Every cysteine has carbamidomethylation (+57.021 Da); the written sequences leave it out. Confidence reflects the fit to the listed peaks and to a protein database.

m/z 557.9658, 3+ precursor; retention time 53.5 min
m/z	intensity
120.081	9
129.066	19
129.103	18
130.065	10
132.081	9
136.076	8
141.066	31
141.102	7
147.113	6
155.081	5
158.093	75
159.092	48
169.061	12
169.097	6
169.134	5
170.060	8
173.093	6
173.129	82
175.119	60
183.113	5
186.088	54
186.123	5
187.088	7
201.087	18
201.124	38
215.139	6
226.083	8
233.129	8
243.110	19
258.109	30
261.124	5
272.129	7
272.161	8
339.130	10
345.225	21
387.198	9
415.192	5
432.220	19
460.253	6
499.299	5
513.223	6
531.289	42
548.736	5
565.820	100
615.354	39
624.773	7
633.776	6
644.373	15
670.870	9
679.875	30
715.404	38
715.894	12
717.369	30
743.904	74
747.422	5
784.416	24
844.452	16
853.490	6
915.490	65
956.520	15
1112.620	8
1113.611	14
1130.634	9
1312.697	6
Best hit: NAGAEVPYTILRPDR - 0.99
Modifications: none; Formula: C73H118N22O23; Theoretical neutral mass: 1670.8740 Da; Error: +0.9 ppm; Source protein: Lipoxygenase family protein (MXAN_1744, Q1DBH9); Location: 654-668
Interpreted peaks:
120.081	9	unassigned
129.066	19	internal AG
129.103	18	unassigned
130.065	10	unassigned
132.081	9	unassigned
136.076	8	imm Y
141.066	31	unassigned
141.102	7	unassigned
147.113	6	unassigned
155.081	5	unassigned
158.093	75	a2
159.092	48	unassigned
169.061	12	b2-NH3
169.097	6	unassigned
169.134	5	unassigned
170.060	8	unassigned
173.093	6	internal AE-CO
173.129	82	unassigned
175.119	60	y1
183.113	5	unassigned
186.088	54	b2
186.123	5	unassigned
187.088	7	unassigned
201.087	18	internal AE
201.124	38	unassigned
215.139	6	internal TI
226.083	8	b3-NH3
233.129	8	internal PY-CO
243.110	19	b3
258.109	30	internal GAE
261.124	5	internal PY
272.129	7	unassigned
272.161	8	unassigned
339.130	10	unassigned
345.225	21	unassigned
387.198	9	y3
415.192	5	unassigned
432.220	19	unassigned
460.253	6	unassigned
499.299	5	unassigned
513.223	6	unassigned
531.289	42	unassigned
548.736	5	unassigned
565.820	100	y9(2+)
615.354	39	y10(2+)
624.773	7	unassigned
633.776	6	unassigned
644.373	15	unassigned
670.870	9	y11-H2O(2+)
679.875	30	y11(2+)
715.404	38	unassigned
715.894	12	unassigned
717.369	30	unassigned
743.904	74	y13(2+)
747.422	5	unassigned
784.416	24	unassigned
844.452	16	unassigned
853.490	6	y7-NH3
915.490	65	unassigned
956.520	15	unassigned
1112.620	8	y9-H2O
1113.611	14	y9-NH3
1130.634	9	y9
1312.697	6	unassigned

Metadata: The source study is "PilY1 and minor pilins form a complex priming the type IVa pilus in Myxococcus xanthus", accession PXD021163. Sample origin: Myxococcus xanthus DK 1622. The sample: strain: DK1622 derivative. The peptides come from proteins digested with trypsin. Measured on Q Exactive.